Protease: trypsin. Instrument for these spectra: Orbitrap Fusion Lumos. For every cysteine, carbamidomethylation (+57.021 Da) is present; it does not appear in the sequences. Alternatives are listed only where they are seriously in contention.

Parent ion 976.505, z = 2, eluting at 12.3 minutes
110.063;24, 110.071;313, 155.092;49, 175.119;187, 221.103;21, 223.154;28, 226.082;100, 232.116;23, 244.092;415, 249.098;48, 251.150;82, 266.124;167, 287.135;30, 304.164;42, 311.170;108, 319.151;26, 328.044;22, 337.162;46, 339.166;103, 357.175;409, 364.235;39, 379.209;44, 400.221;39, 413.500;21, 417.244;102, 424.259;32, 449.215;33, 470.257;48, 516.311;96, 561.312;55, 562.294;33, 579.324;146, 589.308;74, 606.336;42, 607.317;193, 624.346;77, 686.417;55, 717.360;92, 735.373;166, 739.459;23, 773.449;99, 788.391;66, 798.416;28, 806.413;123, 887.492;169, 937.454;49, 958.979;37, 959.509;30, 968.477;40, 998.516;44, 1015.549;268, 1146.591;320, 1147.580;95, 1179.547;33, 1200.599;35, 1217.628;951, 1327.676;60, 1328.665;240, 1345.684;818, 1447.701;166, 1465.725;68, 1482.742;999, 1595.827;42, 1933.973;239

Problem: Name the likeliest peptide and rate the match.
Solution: ENLLHQAMQNSGIVLER - 99%

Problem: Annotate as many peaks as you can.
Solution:
- imm H, 110.071
- y1, 175.119
- internal-LH-CO, 223.154
- b2-H2O, 226.082
- b2, 244.092
- internal-LH, 251.150
- internal-HQ, 266.124
- y2-NH3, 287.135
- y2, 304.164
- internal-HQA, 337.162
- b3-H2O, 339.166
- b3, 357.175
- internal-LLH, 364.235
- internal-LHQ, 379.209
- y3-NH3, 400.221
- y3, 417.244
- b4, 470.257
- y4, 516.311
- a5, 579.324
- b5-H2O, 589.308
- b5, 607.317
- y6, 686.417
- b6-H2O, 717.360
- b6, 735.373
- y7, 773.449
- y14^2, 798.416
- b7, 806.413
- y8, 887.492
- b8, 937.454
- y9-NH3, 998.516
- y9, 1015.549
- y10, 1146.591
- b10, 1179.547
- y11-NH3, 1200.599
- y11, 1217.628
- y12-H2O, 1327.676
- y12-NH3, 1328.665
- y12, 1345.684
- y13-NH3, 1465.725
- y13, 1482.742
- y14, 1595.827